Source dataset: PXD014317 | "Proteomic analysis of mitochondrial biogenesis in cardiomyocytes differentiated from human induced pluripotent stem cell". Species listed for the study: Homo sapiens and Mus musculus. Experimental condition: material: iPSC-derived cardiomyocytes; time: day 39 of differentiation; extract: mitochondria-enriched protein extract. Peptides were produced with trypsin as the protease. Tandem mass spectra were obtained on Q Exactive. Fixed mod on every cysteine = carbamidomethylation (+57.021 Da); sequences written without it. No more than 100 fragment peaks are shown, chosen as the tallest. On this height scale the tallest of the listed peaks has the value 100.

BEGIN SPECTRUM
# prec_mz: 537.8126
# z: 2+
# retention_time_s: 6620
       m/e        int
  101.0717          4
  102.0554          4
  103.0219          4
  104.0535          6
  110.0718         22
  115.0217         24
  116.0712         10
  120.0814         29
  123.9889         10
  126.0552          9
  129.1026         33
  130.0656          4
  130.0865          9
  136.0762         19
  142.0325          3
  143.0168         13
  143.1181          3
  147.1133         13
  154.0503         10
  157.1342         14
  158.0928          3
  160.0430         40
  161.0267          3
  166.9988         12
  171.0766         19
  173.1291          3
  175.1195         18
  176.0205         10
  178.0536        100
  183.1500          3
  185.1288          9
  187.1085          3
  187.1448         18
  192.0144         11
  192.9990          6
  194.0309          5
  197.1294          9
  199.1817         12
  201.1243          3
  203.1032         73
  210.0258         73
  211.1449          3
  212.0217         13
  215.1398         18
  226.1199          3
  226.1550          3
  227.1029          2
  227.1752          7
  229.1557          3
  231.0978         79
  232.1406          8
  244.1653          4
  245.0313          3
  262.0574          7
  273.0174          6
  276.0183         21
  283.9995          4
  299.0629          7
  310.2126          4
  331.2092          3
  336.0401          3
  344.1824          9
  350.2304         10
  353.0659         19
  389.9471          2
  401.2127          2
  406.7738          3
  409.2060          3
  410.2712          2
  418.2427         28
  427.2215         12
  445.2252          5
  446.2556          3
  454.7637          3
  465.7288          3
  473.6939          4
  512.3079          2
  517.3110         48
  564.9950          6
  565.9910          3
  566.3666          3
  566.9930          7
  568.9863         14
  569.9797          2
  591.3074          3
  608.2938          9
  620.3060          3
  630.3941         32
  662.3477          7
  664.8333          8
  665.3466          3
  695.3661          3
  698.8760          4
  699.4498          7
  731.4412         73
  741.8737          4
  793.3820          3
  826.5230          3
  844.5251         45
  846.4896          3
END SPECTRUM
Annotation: y1 +R 175.1195; y5 630.3941; y6 +T 731.4412; y7 +I 844.5251; b2 +TE 231.0978; b3 +I 344.1824; b4 +T 445.2252; y1-NH3 158.0928; y7-H2O 826.5230; b4-H2O 427.2215; a2 203.1032; imm(Q) 101.0717; imm(E) 102.0554
Candidates:
1. TEITQLITR, more likely than not
Measured neutral mass: 1073.611 Da